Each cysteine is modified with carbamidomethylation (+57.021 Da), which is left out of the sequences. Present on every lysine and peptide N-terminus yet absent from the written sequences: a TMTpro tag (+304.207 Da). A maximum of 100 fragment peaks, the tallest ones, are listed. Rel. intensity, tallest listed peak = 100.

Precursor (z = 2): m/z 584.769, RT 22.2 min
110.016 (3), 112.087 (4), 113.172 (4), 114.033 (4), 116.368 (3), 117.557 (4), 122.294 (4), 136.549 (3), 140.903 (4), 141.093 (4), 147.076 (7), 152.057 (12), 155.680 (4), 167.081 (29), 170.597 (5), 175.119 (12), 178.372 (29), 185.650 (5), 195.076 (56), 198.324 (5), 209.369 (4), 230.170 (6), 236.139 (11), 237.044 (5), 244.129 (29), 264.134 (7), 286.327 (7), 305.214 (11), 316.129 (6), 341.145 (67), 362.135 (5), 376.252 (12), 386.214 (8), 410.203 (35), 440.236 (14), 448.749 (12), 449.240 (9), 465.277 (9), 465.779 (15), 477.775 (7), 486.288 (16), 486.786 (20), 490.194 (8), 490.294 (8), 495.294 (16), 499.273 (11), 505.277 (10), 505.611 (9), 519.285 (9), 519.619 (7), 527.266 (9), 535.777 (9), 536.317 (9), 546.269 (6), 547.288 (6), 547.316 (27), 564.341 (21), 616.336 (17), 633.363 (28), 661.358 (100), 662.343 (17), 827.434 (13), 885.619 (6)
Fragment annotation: 147.076 = y1 | 244.129 = y2 | 305.214 = whole tag | 376.252 = b1 | 410.203 = y4-98 | 490.294 = b2 | 535.777 = precursor-98^2 | 547.316 = b3 | 633.363 = a4 | 661.358 = b4 | 827.434 = b6-98
What it could be:
#1 ANGNPS[Phospho]PQ (0.99)
Modifications: phosphorylation on S6
Elemental formula: C39[13C]7H75N12[15N]2O19P
Bond coverage: 6 of 7
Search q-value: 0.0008
Specificity: one end was not made by the enzyme
Order not shown by the fragments: P5-S6

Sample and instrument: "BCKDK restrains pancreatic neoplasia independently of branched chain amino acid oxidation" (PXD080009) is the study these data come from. This sample is of Mus musculus origin. Sample details: material: pancreas tissue; extract: phosphopeptide enrichment (Fe-NTA). The digesting enzyme was trypsin. Setup: Orbitrap Fusion Lumos, HCD.